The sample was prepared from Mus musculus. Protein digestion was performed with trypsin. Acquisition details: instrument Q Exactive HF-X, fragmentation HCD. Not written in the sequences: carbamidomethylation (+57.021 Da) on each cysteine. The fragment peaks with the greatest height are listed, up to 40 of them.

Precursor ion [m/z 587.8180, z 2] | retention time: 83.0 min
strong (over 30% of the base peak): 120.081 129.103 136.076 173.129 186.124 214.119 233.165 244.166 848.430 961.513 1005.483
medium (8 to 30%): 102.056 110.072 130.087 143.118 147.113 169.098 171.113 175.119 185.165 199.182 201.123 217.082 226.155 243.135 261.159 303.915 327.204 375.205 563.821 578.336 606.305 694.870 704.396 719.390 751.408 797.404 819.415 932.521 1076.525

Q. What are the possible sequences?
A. NVLELSNVMR
Reliability: 0.99

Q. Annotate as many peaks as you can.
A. 175.12 [y1]; 606.31 [y5]; 719.39 [y6]; 848.43 [y7]; 961.51 [y8]; 214.12 [b2]; 327.20 [b3]; 186.12 [a2]; 102.06 [immonium E]
Likely co-fragmented peptide: VAGEDMLVWR (2+, m/z 588.30): 171.11 [b2]; 704.40 [y5]; 819.42 [y6]; 1005.48 [y8]; 1076.53 [y9]